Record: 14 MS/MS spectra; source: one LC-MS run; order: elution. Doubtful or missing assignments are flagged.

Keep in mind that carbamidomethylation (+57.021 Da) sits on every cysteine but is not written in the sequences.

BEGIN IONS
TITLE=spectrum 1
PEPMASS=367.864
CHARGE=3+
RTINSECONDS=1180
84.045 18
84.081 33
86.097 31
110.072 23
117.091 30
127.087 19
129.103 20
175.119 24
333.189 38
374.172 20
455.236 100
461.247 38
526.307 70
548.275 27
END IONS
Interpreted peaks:
455.236 → b4
461.247 → y4
333.189 → y3
548.275 → y5
175.119 → y1
84.045 → immonium Q-NH3
Interpretation: RPSNVSQASR [99%]
Modifications: none
Calculated mass: 1100.5687 Da
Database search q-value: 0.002

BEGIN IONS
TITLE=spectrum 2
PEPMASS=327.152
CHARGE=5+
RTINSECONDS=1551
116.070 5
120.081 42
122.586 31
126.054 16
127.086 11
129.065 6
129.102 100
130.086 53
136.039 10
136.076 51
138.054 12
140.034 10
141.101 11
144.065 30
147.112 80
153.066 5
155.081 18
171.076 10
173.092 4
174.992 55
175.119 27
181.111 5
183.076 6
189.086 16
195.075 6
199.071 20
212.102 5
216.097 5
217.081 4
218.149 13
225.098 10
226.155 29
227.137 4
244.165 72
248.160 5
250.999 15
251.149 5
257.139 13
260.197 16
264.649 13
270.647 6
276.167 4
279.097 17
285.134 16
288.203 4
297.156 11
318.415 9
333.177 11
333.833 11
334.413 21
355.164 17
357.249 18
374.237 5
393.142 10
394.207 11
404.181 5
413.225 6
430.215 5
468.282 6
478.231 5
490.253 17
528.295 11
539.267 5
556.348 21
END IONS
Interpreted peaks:
129.102 → y1-H2O
147.112 → y1
244.165 → y2
130.086 → y1-NH3
120.081 → immonium F
122.586 → y2++
226.155 → y2-H2O
199.071 → b2-H2O
189.086 → a2
264.649 → y4++
333.177 → y5++
528.295 → y4
217.081 → b2
227.137 → y2-NH3
Interpretation: DTQAM[Oxidation]KEM[Oxidation]HFHPK [90%]
Modifications: oxidation on M5 and oxidation on M8
Calculated mass: 1630.7232 Da
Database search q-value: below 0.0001

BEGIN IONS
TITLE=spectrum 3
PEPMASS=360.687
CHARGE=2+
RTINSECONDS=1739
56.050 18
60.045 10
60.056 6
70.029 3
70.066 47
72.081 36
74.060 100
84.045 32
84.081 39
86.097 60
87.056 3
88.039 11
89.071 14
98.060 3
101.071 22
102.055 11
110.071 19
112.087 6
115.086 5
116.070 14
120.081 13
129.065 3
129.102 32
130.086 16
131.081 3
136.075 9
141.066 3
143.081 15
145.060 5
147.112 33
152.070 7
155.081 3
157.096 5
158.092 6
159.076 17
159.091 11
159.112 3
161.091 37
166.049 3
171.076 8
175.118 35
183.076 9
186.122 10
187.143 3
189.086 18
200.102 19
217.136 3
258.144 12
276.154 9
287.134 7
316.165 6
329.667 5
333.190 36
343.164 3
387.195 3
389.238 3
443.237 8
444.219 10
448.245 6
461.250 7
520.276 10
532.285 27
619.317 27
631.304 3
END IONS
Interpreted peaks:
74.060 → a1
161.091 → a2
175.118 → y1
84.045 → immonium Q-NH3
619.317 → y6
532.285 → y5
101.071 → immonium Q
189.086 → b2
444.219 → y4-NH3
60.045 → immonium S
443.237 → y4-H2O
171.076 → b2-H2O
461.250 → y4
287.134 → internal-ASQ
112.087 → immonium R-NH3
158.092 → y1-NH3
Interpretation: TSASQAR [60%]; else TSAQSAR [25%]
These differ by one swap of neighbours.

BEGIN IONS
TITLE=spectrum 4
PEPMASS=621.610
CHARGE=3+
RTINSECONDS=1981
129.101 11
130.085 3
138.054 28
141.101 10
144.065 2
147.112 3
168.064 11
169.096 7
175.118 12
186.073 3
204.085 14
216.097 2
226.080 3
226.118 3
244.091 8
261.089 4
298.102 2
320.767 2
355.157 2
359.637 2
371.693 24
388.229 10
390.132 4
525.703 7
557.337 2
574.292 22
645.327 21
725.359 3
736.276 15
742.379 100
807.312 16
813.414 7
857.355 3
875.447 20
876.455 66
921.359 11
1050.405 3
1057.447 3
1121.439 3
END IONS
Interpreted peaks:
742.379 → y8
371.693 → y8++
574.292 → y6
645.327 → y7
807.312 → b7
736.276 → b6
175.118 → y1
921.359 → b8
388.229 → y4
141.101 → internal-AP-CO
244.091 → internal-NE
813.414 → y9
169.096 → internal-AP
525.703 → b9++
1121.439 → b10
857.355 → b8-CH4SO
1050.405 → b9
226.080 → internal-NE-H2O
725.359 → y8-NH3
226.118 → internal-PAG
359.637 → b6-H2O++
216.097 → internal-NE-CO
355.157 → internal-PAGE
Interpretation: KM[Oxidation]DESEANEAPAGEAAAR [99%]
Modifications: oxidation on M2
Calculated mass: 1861.8112 Da
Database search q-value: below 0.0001

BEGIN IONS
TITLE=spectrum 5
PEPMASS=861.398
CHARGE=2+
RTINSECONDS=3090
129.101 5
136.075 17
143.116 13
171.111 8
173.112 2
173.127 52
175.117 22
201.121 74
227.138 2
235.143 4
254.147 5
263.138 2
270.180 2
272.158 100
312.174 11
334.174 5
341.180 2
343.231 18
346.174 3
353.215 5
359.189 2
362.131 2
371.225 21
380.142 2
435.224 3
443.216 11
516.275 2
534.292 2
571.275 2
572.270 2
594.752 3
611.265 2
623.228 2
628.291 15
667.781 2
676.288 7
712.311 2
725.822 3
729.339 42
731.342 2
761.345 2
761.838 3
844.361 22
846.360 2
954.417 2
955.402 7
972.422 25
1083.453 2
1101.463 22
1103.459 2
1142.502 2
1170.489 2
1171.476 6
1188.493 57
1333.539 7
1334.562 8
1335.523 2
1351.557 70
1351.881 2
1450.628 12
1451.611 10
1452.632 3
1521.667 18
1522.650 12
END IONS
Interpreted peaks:
272.158 → b3
201.121 → b2
1351.557 → y11
1188.493 → y10
173.127 → a2
729.339 → y6
972.422 → y8
1101.463 → y9
175.117 → y1
844.361 → y7
371.225 → b4
343.231 → a4
1521.667 → y13
136.075 → immonium Y
628.291 → y5
143.116 → internal-VA-CO
1450.628 → y12
443.216 → y3
312.174 → y2
171.111 → internal-VA
955.402 → y8-NH3
676.288 → y11++
1333.539 → y11-H2O
1171.476 → y10-NH3
353.215 → b4-H2O
334.174 → internal-AVY
254.147 → b3-H2O
235.143 → internal-VY-CO
725.822 → y12++
594.752 → y10++
263.138 → internal-VY
1083.453 → y9-H2O
516.275 → b5-H2O
1170.489 → y10-H2O
712.311 → y6-NH3
611.265 → y5-NH3
571.275 → y4
954.417 → y8-H2O
270.180 → internal-VAV
380.142 → internal-YSE
534.292 → b5
362.131 → internal-YSE-H2O
Interpretation: TVAVYSEQDTGQMHR [99%]
Modifications: none
Calculated mass: 1720.7839 Da
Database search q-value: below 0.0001

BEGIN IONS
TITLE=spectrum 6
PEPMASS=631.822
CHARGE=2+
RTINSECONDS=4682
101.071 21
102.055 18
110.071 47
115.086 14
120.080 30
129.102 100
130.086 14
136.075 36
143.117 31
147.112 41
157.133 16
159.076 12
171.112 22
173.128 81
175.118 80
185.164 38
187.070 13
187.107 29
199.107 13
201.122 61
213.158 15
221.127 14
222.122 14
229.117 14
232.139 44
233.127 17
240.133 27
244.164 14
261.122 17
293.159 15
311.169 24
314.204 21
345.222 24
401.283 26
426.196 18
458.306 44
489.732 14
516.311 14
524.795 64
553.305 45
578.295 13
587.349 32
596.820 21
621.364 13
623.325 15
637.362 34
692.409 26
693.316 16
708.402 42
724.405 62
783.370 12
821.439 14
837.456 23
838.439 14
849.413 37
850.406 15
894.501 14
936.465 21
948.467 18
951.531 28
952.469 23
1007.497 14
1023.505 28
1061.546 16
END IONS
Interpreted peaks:
175.118 → y1
458.306 → y4
136.075 → immonium Y
345.222 → y3
102.055 → immonium E
159.076 → b2
Interpretation: GTPEAYEGLGIR [85%]
Modifications: none
Calculated mass: 1261.6303 Da
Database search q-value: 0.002

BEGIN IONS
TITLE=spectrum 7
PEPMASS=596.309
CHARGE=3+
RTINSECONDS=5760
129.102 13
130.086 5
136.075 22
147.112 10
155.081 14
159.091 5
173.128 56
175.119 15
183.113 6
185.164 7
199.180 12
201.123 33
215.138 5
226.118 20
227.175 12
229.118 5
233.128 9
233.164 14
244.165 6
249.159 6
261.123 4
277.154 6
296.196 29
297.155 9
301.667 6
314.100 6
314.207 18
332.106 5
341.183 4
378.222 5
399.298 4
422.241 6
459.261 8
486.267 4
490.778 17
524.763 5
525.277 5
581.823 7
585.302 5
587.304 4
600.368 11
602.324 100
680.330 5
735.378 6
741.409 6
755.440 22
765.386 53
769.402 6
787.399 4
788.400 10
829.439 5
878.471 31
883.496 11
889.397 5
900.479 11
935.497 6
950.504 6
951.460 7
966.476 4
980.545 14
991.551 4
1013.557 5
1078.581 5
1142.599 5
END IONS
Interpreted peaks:
173.128 → a2
201.123 → b2
129.102 → y1-H2O
600.368 → y5
900.479 → y8
147.112 → y1
183.113 → b2-H2O
1142.599 → y10
130.086 → y1-NH3
1013.557 → y9
829.439 → y7
Interpretation: SLDSELEIANDPDKIK [90%]
Modifications: none
Calculated mass: 1785.8996 Da
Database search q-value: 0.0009
Likely interfering peptide: LSILYPATTGR, charge 2, m/z 596.34; its peaks: y1 175.119, b3 314.207, y6 602.324, y7 765.386, y8 878.471, y9 991.551, y10 1078.581

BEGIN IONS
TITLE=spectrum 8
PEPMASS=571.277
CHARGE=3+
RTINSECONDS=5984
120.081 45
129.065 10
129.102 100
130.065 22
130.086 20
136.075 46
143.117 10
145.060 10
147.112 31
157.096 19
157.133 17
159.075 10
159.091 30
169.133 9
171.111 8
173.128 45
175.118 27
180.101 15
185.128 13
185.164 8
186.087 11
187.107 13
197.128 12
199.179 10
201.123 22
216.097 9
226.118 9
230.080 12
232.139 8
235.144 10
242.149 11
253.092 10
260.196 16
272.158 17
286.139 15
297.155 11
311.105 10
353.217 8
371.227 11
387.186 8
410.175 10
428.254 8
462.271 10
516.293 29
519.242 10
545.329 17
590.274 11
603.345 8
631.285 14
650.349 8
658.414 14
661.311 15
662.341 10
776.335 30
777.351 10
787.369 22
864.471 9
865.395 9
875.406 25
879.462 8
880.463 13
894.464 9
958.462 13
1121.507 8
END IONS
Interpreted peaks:
129.102 → a2
136.075 → immonium Y
147.112 → y1
776.335 → y7
875.406 → y8
130.086 → y1-NH3
157.096 → b2
272.158 → internal-SAI
661.311 → y6
286.139 → internal-VDA
590.274 → y5
371.227 → internal-VSAI
297.155 → b4-H2O
519.242 → y4
410.175 → internal-VYM[Oxidation]
226.118 → b3-H2O
387.186 → y3-NH3
1121.507 → y10-CH4SO
Interpretation: GVSAIVYM[Oxidation]VDAADQEK [99%]
Modifications: oxidation on M8
Calculated mass: 1710.8135 Da
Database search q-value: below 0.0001

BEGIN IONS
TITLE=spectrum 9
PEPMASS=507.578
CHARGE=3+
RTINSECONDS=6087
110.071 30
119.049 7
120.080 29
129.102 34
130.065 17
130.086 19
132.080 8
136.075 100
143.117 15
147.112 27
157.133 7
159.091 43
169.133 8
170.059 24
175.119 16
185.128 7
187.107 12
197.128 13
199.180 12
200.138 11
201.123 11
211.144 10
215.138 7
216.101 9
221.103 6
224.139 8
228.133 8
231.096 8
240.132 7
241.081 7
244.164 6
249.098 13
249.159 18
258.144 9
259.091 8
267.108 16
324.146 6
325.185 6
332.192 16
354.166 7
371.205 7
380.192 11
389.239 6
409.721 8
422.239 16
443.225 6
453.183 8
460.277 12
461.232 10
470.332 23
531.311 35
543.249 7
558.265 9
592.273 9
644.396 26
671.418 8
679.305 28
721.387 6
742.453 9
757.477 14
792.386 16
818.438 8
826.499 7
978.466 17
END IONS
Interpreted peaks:
136.075 → immonium Y
159.091 → immonium W
129.102 → y1-H2O
110.071 → immonium H
679.305 → y6
147.112 → y1
130.086 → y1-NH3
249.159 → a2
978.466 → y8
792.386 → y7
332.192 → y3
380.192 → internal-LEH
461.232 → y4
558.265 → y9++
258.144 → y2-NH3
592.273 → y5
453.183 → internal-EHW
543.249 → b4
443.225 → y4-H2O
Interpretation: YLEHWLSMEGQK [99%]
Modifications: none
Calculated mass: 1519.7129 Da
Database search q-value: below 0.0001

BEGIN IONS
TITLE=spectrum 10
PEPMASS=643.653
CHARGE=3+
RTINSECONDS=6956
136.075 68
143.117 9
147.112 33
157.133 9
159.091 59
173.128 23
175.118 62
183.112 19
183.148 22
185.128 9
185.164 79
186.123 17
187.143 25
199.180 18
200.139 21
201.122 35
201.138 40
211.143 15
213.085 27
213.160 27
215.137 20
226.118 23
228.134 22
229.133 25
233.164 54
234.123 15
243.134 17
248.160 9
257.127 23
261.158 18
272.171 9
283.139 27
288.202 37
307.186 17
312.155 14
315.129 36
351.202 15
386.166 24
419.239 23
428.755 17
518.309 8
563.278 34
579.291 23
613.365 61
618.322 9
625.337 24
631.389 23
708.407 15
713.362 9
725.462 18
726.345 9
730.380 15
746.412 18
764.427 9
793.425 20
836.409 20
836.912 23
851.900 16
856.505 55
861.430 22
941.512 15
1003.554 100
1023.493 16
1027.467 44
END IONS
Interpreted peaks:
175.118 → y1
856.505 → y7
201.122 → b2
173.128 → a2
631.389 → y5
419.239 → y3
183.112 → b2-H2O
428.755 → y7++
312.155 → b3-H2O
518.309 → y4
Interpretation: ISELSGCNPDPQIVPFR [90%]
Modifications: only the fixed ones
Calculated mass: 1927.9462 Da
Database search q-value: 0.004

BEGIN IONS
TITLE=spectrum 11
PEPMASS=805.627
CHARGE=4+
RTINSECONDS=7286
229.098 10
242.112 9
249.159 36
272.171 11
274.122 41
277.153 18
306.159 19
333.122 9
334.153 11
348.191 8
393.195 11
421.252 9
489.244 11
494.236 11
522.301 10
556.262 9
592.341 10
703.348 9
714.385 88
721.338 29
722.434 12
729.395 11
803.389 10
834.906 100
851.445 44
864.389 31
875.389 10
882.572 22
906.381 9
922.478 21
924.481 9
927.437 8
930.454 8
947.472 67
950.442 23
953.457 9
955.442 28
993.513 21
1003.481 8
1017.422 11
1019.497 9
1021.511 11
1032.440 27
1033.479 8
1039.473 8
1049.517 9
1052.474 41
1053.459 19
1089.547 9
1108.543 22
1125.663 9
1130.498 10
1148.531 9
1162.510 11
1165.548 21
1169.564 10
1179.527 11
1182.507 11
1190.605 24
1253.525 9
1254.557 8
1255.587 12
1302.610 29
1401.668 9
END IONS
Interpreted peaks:
834.906 → y16++
947.472 → y19++
1052.474 → y10
249.159 → a2
864.389 → y8
1302.610 → y12
1032.440 → b9
1165.548 → y11
277.153 → b2
494.236 → y4
1169.564 → b22-H2O++
1401.668 → y13
1148.531 → y11-NH3
348.191 → b3
Interpretation: IYAEDPDNNFM[Oxidation]PGAGPLVHLSTPSADMSTR [90%]
Modifications: oxidation on M11
Calculated mass: 3218.4649 Da
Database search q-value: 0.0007

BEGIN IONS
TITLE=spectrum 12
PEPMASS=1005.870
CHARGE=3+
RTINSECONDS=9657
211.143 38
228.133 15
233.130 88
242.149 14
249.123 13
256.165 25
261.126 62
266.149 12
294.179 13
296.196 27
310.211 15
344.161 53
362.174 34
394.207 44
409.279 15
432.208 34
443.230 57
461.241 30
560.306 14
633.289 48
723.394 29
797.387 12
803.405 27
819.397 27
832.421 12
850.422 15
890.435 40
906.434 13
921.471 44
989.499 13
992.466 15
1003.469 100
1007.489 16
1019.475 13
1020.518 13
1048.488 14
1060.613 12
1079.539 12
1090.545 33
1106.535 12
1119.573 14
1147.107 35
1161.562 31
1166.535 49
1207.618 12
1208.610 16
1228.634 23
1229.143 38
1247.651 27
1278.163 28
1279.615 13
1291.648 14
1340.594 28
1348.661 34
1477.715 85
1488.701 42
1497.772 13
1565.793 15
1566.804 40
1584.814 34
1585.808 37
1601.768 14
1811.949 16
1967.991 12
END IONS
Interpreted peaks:
233.130 → a2
261.126 → b2
443.230 → b4-H2O
344.161 → b3-H2O
921.471 → y8
1566.804 → y14-H2O
1229.143 → y22++ isotope
1585.808 → y14 isotope
1147.107 → y21++
1584.814 → y14
362.174 → b3
461.241 → b4
1278.163 → y23++
1247.651 → y11
1228.634 → y22++
1811.949 → y16
850.422 → y7
992.466 → b9
560.306 → b5
989.499 → b18-H2O++
1020.518 → y9
1497.772 → y13
832.421 → y7-H2O
Interpretation: M[Oxidation]ITVVYGPDLVNISHLNLVAFQEEVAK [90%]
Modifications: oxidation on M1
Calculated mass: 3014.5787 Da
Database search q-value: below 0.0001

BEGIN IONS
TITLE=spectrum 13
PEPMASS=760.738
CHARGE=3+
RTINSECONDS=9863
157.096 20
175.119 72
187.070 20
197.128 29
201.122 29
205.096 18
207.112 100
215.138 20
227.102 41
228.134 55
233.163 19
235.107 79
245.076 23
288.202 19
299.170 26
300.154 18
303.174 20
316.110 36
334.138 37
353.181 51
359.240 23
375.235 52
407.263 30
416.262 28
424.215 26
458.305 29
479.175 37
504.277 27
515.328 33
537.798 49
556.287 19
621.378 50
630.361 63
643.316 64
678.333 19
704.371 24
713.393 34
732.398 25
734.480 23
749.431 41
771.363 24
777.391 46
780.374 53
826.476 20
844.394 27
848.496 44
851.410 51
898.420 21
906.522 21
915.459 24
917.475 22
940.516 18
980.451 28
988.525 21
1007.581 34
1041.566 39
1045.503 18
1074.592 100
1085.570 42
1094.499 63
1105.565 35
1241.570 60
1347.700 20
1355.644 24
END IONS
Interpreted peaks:
175.119 → y1
630.361 → y5
228.134 → b3
777.391 → y6
1041.566 → y9-CH4SO
1105.565 → y9
713.393 → y6-CH4SO
515.328 → y4
416.262 → y3
299.170 → b4
915.459 → b9
826.476 → y7-CH4SO
157.096 → b2
303.174 → y2
1347.700 → y11-H2O
1045.503 → b10-NH3
940.516 → y8-CH4SO
Interpretation: GVAALQNNFFITNLM[Oxidation]DVLQR [90%]
Modifications: oxidation on M15
Calculated mass: 2279.1732 Da
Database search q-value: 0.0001
Likely interfering peptide: YAEDIFGELFNEAHSFSFR, charge 3, m/z 760.35; its peaks: b2 235.107, b4 479.175, y4 556.287, y5 643.316, y6 780.374, y7 851.410, y8 980.451, y9 1094.499, y10 1241.570

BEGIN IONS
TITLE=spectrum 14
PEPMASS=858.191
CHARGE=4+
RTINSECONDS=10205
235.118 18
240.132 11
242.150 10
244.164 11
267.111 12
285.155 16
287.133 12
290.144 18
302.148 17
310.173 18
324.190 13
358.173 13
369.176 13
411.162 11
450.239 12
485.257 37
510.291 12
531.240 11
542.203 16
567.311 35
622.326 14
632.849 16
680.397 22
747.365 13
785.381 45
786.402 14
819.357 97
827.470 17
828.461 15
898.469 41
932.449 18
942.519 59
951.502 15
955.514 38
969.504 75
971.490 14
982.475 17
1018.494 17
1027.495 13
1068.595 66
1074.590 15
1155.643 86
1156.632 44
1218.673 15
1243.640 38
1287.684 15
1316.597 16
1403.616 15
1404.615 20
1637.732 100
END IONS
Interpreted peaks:
1637.732 → y14
819.357 → y14++
969.504 → b9
1068.595 → b10
785.381 → b7
898.469 → b8
1243.640 → b23++
567.311 → internal-PIIQD
1404.615 → y12 isotope
932.449 → y16++
235.118 → internal-PH
290.144 → y2
285.155 → internal-NAV
1316.597 → y11
1403.616 → y12
951.502 → b9-H2O
358.173 → b3
287.133 → internal-TNA
242.150 → internal-IQ
Interpretation: M[Oxidation]PIIQDALAVLTNAVIIPHSGWENSPLQDDR [90%]
Modifications: oxidation on M1
Calculated mass: 3428.7398 Da
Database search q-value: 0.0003

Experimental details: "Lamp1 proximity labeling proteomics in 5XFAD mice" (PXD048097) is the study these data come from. This one is from Mus musculus. Experimental condition: treatment: proximity labeling with Lamp1 bait. The digesting enzyme was trypsin. Spectra from Q Exactive, fragmentation method HCD.